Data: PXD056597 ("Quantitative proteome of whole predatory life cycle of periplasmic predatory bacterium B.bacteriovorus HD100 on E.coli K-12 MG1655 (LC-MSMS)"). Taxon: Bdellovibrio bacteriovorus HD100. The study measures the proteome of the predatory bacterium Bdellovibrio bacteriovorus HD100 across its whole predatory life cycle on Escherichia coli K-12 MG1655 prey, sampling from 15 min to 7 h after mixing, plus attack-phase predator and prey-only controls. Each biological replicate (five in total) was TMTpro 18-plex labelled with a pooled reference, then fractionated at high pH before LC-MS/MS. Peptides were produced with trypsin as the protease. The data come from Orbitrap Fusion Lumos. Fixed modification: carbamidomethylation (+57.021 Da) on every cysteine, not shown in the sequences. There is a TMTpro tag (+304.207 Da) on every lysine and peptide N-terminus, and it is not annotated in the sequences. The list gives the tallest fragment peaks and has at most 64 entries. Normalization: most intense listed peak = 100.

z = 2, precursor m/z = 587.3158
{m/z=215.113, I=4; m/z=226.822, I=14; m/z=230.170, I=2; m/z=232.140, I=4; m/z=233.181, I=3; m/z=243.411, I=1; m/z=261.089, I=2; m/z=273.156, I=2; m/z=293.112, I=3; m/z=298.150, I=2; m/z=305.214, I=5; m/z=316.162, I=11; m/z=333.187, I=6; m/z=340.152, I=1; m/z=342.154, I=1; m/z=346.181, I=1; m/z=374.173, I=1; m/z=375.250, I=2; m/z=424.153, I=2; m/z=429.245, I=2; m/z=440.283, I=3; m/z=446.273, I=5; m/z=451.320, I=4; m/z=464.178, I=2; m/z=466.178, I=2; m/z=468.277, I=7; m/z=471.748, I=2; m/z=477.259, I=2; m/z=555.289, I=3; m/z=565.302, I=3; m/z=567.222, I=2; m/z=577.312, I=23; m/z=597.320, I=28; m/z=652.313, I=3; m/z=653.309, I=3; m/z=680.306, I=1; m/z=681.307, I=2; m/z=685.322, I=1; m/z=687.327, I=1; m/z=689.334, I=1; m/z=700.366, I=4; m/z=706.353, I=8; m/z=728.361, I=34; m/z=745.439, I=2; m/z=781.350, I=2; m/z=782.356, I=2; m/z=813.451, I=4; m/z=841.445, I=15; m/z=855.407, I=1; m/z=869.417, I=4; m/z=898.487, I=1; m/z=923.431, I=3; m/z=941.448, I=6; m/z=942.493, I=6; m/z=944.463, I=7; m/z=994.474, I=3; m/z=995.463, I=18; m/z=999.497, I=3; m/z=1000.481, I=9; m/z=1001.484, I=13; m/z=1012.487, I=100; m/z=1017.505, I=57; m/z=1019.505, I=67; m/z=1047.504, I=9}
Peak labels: y_2 = 232.140, y_3 = 333.187, y_4 = 446.273, y_5 = 577.312, y_6 = 706.353, b_1 = 468.277, b_2 = 597.320, b_3 = 728.361, b_4 = 841.445, b_5 = 942.493, y_2-NH3 = 215.113, y_3-NH3 = 316.162, y_4-NH3 = 429.245, y_6-NH3 = 689.334, a_1 = 440.283, a_3 = 700.366, a_4 = 813.451, int MIT = 346.181, int EMI = 374.173, tag ion = 305.214
Leading candidate: YEMITGR, 99%
Calculated mass: 1172.6184 Da | Error: -1.2 ppm | Matched intensity: 32% | Cleavages seen: 5 of 6 | Measured neutral mass: 1172.617 Da | Stretches of unproven order: G6-R7